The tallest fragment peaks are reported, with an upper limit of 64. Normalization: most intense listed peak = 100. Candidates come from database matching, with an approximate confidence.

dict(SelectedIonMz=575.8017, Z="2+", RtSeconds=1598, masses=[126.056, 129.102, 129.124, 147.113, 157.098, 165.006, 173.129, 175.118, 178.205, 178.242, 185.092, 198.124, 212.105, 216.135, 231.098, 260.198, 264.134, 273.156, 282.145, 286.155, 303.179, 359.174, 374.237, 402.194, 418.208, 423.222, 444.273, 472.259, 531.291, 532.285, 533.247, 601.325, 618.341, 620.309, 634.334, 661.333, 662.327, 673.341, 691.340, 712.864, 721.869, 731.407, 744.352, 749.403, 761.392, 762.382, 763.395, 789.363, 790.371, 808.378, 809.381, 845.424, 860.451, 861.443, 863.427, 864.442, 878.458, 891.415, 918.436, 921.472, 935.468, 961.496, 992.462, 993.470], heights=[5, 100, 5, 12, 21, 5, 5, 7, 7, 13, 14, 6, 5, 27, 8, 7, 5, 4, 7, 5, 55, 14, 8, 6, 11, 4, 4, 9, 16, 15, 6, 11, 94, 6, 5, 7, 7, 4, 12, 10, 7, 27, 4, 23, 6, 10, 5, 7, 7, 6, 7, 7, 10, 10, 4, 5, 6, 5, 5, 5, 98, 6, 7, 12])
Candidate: SKGEMPFNLK [almost certain, 99%]
Elemental formula: C51H83N13O15S; Precursor mass error: +3.1 ppm; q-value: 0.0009; Measured neutral mass: 1149.589 Da; Residues the ladder does not order: P6-F7
Assigned peaks:
129.102: y1-H2O+
935.468: y8+
216.135: b2+
749.403: y6+
532.285: y9++
359.174: internal PFN
147.113: y1+
472.259: internal PFNL
374.237: y3+
260.198: y2+
198.124: b2-H2O+
402.194: b4+
533.247: b5+
918.436: y8-NH3+
891.415: b8+
273.156: b3+

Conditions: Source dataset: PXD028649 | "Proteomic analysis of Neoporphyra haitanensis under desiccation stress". Organism of origin: Pyropia haitanensis. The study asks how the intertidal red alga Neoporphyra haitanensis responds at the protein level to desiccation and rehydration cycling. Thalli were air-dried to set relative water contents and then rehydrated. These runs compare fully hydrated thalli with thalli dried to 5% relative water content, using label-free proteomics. Sample conditions: material: thalli; treatment: hydrated (control). The proteins underwent trypsin digestion. MS2 spectra: HCD, acquired on Orbitrap Fusion Lumos.